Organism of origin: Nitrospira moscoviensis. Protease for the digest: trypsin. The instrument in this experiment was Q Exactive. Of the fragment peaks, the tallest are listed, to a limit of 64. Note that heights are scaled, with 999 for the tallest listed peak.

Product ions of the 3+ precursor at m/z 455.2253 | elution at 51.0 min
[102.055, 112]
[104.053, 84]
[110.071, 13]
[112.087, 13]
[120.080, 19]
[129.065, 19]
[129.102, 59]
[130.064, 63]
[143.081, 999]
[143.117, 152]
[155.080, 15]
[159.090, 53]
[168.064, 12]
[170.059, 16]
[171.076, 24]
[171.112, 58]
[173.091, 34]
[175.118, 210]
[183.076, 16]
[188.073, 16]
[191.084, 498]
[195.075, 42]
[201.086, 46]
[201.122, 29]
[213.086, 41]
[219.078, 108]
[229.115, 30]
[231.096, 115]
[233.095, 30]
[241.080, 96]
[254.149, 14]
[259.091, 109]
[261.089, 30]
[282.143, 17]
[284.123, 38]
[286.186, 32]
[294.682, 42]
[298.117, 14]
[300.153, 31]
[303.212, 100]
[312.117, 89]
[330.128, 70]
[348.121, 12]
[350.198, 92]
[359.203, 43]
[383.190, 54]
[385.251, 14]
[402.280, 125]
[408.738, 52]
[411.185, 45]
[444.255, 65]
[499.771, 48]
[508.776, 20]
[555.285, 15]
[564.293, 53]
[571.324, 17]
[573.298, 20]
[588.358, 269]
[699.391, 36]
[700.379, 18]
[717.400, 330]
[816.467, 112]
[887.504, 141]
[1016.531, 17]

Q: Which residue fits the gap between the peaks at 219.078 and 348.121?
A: The gap comes to 129.043. The residue that fits is glutamate (E), residue mass 129.043.

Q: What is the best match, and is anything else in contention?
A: SMEEAVEWVKR
How sure: near certain
Competing matches: -

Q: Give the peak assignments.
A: 102.055 is imm E; 104.053 is imm M; 112.087 is imm R-NH3; 143.117 is internal AV-CO; 159.090 is imm W; 171.112 is internal AV; 173.091 is internal EA-CO; 175.118 is y1; 183.076 is internal EA-H2O; 191.084 is a2; 201.086 is internal EA; 201.122 is internal VE-CO; 219.078 is b2; 229.115 is internal VE; 231.096 is internal EE-CO; 233.095 is internal ME-CO; 241.080 is internal EE-H2O; 259.091 is internal EE; 261.089 is internal ME; 282.143 is internal EAV-H2O; 286.186 is y2-NH3; 294.682 is y4(2+); 300.153 is internal EAV; 303.212 is y2; 312.117 is internal EEA-H2O; 330.128 is internal EEA; 348.121 is b3; 350.198 is y5-H2O(2+); 359.203 is y5(2+); 385.251 is y3-NH3; 402.280 is y3; 408.738 is y6(2+); 444.255 is y7(2+); 499.771 is y8-H2O(2+); 508.776 is y8(2+); 564.293 is y9-H2O(2+); 573.298 is y9(2+); 588.358 is y4; 699.391 is y5-H2O; 700.379 is y5-NH3; 717.400 is y5; 816.467 is y6; 887.504 is y7

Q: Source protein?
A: YCII-related domain-containing protein (NITMOv2_0432, A0A0K2G7D6), residues 86 to 96.

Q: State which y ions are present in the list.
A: y1, y2, y3, y4, y5, y6, y7, y8 and y9.